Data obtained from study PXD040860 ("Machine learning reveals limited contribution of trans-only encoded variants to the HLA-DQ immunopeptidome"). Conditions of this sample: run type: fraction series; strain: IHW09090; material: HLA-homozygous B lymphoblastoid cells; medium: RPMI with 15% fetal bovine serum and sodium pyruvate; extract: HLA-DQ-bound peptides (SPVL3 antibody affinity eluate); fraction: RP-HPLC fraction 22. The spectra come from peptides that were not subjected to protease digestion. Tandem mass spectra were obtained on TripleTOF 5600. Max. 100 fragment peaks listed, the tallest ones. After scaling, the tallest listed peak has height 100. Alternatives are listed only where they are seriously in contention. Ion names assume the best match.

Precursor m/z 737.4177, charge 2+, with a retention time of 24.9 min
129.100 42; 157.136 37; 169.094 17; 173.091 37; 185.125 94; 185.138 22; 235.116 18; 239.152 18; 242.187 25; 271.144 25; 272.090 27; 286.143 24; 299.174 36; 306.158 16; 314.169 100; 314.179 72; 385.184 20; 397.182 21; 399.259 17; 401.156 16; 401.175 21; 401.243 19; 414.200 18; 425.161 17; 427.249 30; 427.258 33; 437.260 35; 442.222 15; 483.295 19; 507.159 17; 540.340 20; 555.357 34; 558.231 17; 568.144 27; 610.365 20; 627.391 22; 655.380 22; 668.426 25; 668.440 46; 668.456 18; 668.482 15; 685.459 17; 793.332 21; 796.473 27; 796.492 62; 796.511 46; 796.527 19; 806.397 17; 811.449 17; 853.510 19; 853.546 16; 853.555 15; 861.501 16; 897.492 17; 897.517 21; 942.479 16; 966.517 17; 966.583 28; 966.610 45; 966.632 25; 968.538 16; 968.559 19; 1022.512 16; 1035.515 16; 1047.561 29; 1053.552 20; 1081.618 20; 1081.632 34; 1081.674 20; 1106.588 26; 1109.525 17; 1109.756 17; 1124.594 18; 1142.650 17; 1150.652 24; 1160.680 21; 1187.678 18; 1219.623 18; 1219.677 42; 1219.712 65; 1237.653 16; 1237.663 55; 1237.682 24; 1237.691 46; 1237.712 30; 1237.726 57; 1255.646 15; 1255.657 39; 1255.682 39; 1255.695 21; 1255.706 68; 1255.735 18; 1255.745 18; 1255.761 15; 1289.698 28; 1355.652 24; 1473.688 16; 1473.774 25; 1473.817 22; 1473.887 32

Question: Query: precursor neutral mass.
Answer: Applying (m/z − 1.00728) × 2 yields 1472.821 Da.

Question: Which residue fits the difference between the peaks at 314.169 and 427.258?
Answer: The separation is 113.089, consistent with leucine or isoleucine (L/I) at residue mass 113.084.

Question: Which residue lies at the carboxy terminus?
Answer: Serine, S.

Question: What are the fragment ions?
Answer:
a2 157.136
b2 185.125
GLD internal 286.143
IQG internal 299.174
b3 314.169
a4 399.259
QGLD internal 414.200
b4 427.258
b5 555.357
b6 668.440
b7 796.492
y8 806.397
b8 853.510
b9 966.610
y10 1047.561
b10 1081.632
y11-H2O 1142.650
b11-H2O 1150.652
b12-H2O 1237.682
b12 1255.695
y12 1289.698
prec 1473.817

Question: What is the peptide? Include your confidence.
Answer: IAEIKIQGLDSSLS 0.99

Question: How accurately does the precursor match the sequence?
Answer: A theoretical m/z of 737.4116 puts the error at +8.3 ppm.

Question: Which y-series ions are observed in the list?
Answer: y8, y10 and y12.

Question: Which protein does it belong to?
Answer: Intermembrane lipid transfer protein VPS13C (VPS13C, Q709C8), residues 1104 to 1117.